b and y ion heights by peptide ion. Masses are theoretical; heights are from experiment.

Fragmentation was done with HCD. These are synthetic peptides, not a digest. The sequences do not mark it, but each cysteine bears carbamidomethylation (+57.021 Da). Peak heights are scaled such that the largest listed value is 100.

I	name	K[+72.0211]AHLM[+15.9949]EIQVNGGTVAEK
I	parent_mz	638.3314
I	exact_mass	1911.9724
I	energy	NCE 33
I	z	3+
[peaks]
> 147.113; 13 <y1>
> 261.655; 1 <b4++>
> 272.160; 3 <b2>
> 276.155; 5 <y2>
> 335.173; 15 <b5++>
> 347.193; 21 <y3>
> 399.694; 37 <b6++>
> 409.219; 14 <b3>
> 446.261; 12 <y4>
> 456.236; 7 <b7++>
> 520.266; 3 <b8++>
> 522.303; 13 <b4>
> 547.309; 4 <y5>
> 569.800; 2 <b9++>
> 604.330; 9 <y6>
> 661.352; 26 <y7>
> 669.339; 27 <b5>
> 734.367; 12 <b13++>
> 798.381; 100 <b6>
> 911.466; 40 <b7>
> 1039.524; 26 <b8>
> 1138.593; 2 <b9>

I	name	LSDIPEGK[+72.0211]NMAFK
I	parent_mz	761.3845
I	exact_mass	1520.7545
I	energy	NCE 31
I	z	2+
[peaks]
> 147.113; 12 <y1>
> 201.123; 23 <b2>
> 294.181; 2 <y2>
> 316.150; 100 <b3>
> 496.259; 5 <y4>
> 498.745; 1 <y8++>
> 526.287; 1 <b5>
> 547.271; 41 <y9++>
> 603.813; 1 <y10++>
> 610.302; 5 <y5>
> 661.326; 1 <y11++>
> 712.351; 2 <b7>
> 810.418; 2 <y6>
> 867.439; 14 <y7>
> 996.482; 9 <y8>
> 1093.535; 82 <y9>
> 1206.619; 1 <y10>
> 1321.646; 4 <y11>

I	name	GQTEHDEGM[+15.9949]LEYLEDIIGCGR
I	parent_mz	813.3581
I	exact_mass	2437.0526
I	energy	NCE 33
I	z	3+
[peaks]
> 175.119; 18 <y1>
> 186.087; 15 <b2>
> 232.140; 22 <y2>
> 277.122; 19 <b5++>
> 287.135; 3 <b3>
> 449.193; 31 <y4>
> 501.185; 41 <b9++>
> 553.237; 8 <b5>
> 557.727; 25 <b10++>
> 622.248; 29 <b11++>
> 662.814; 3 <y11++>
> 668.263; 18 <b6>
> 703.780; 13 <b12++>
> 760.322; 7 <b13++>
> 797.306; 22 <b7>
> 854.328; 33 <b8>
> 1001.363; 100 <b9>
> 1114.447; 41 <b10>
> 1243.490; 97 <b11>
> 1406.553; 29 <b12>
> 1519.637; 4 <b13>